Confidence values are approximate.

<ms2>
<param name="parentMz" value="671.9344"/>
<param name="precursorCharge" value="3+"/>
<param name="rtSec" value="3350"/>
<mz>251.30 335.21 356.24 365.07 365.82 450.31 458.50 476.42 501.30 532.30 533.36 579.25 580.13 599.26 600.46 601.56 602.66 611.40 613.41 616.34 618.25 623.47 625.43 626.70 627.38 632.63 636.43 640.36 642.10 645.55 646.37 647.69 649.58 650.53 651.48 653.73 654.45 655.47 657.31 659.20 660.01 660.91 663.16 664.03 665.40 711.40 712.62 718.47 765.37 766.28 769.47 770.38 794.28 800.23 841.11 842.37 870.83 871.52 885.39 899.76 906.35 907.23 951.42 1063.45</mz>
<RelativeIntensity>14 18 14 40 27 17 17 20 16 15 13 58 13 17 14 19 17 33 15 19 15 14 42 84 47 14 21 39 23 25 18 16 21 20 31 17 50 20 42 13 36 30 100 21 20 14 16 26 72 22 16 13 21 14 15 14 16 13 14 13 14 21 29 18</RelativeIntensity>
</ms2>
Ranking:
1. LC(+57.02)KEDC(+57.02)EQWWEDC(+57.02)R, confident
Modified residues: carbamidomethylation on C2, carbamidomethylation on C6 and carbamidomethylation on C13
Calculated mass: 2012.7815 Da
Share of listed intensity explained: 23%
Bonds covered: 6 of 13
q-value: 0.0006
Observed mass: 2012.781 Da
Order not shown by the fragments: L1-C2, K3-Q8, C13-R14
Interpreted peaks:
ion	m/z
y2 +C(+57.02)R	335.21
y3 +D	450.31
y4 +E	579.25
y5 +W	765.37
y6 +W	951.42
y6^2	476.42
y12^2	870.83
b8	1063.45
b8^2	532.30
b9^2 +W	625.43
b10^2 +W	718.47
y4 13C	580.13
y5 13C	766.28

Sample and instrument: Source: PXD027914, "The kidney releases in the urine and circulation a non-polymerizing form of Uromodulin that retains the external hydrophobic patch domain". The specimen is from Homo sapiens. Proteins were subjected to digestion with trypsin. Acquired with CID fragmentation. Fragment m/z values are accurate only to about 0.5.